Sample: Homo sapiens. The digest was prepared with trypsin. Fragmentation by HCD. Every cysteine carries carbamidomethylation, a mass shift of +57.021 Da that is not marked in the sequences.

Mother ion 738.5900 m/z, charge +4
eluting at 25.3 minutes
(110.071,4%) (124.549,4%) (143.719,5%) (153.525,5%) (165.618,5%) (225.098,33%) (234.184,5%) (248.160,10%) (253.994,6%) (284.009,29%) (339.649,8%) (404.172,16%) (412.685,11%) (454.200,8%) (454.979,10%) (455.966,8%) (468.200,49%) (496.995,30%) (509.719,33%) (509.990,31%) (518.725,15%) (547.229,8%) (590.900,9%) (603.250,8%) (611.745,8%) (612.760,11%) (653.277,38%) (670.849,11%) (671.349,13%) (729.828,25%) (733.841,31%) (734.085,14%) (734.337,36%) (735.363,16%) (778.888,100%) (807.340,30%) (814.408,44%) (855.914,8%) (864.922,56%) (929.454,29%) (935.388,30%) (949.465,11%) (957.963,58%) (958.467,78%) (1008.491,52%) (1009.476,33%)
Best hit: SHSHTQEQTGETASEEQRPGGPSANVTK isolated at M+1
ID confidence: very likely, 90%
Molecular formula: C118H188N40O49 | Explained intensity: 78% | Cleavages seen: 12 of 27 | Source protein: RNA polymerase II-associated protein 1 (RPAP1, Q9BWH6) | Protein positions: 264-291 | Species: Homo sapiens | Measured neutral mass: 2950.331 Da (M+1 peak)
Ion assignments: 248.160 y2, 670.849 y13²⁺, 735.363 y14²⁺, 778.888 y15²⁺, 814.408 y16²⁺, 864.922 y17²⁺, 929.454 y18²⁺, 957.963 y19²⁺, 1008.491 y20²⁺, 225.098 b2, 339.649 b6²⁺, 807.340 b7, 404.172 b7²⁺, 935.388 b8, 468.200 b8²⁺, 518.725 b9²⁺, 547.229 b10²⁺, 855.914 y17-H2O²⁺, 949.465 y19-NH3²⁺, 509.719 b9-H2O²⁺, 603.250 b11-NH3²⁺, 653.277 b12-H2O²⁺, 733.841 precursor-H2O⁴⁺, 734.085 precursor-NH3⁴⁺, 110.071 imm H, 671.349 y13²⁺+i, 734.337 precursor-NH3⁴⁺+i, 958.467 y19²⁺+i